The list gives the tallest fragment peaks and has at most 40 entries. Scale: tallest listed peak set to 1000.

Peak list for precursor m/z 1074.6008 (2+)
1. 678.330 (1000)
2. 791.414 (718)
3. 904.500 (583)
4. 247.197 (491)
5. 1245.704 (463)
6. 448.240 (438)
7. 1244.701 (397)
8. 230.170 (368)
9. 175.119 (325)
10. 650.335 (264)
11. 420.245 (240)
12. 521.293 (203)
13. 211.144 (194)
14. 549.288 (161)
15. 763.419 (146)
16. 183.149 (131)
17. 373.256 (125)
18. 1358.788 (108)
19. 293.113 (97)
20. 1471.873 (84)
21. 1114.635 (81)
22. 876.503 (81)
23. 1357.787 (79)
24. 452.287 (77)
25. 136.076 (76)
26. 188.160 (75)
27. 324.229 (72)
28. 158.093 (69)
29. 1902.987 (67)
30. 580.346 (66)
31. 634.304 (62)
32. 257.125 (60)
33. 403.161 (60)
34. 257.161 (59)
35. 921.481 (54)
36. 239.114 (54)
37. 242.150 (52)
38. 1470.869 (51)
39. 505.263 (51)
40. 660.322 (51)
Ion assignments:
136.076	immonium Y
158.093	y1-17
175.119	y1
183.149	int. LP-28
211.144	int. LP
230.170	cleaved tag
242.150	int. IQ
257.125	int. QQ
257.161	y2-17
293.113	int. YE
324.229	int. LLP
373.256	y3
420.245	a1
448.240	b1
452.287	int. PLIQ
521.293	a2
549.288	b2
580.346	int. PLIQQ
650.335	a3
660.322	b3-18
678.330	b3
763.419	a4
791.414	b4
876.503	a5
904.500	b5
921.481	y7
1114.635	b7
1244.701	y10
1245.704	y10 13C
1357.787	y11
1358.788	y11 13C
1470.869	y12
1471.873	y12 13C
Peptide call: [+229.1629]-W[+31.9898]TELLPLIQQYEVVR - 90%
Modifications: a TMT 6/10/11-plex tag on the N-terminus and dioxidation on W1
Elemental formula: C97[13C]4H159N22[15N]O28
Calculated mass: 2147.1829 Da
Precursor mass error: +1.9 ppm
Explained intensity: 89%
Bonds covered: 9 of 14
Protein's organism: Mus musculus
Precursor neutral mass: 2147.187 Da

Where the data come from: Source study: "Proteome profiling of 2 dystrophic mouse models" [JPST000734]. The sample originates from Mus musculus. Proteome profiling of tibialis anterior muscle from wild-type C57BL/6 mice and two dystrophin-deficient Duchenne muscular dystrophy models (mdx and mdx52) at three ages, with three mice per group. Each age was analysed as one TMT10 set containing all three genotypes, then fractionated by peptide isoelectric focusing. Sample conditions: strain: C57BL/6 background; material: tibialis anterior muscle; health: mixed: healthy and Duchenne muscular dystrophy models; time: 80 weeks of age; multiplexed genotypes: wild type, mdx, mdx52 (3 mice each); fraction: IEF fraction 48. Enzymatic digestion was performed using trypsin. The peptide ions were fragmented by HCD; the mass spectrometer was Q Exactive.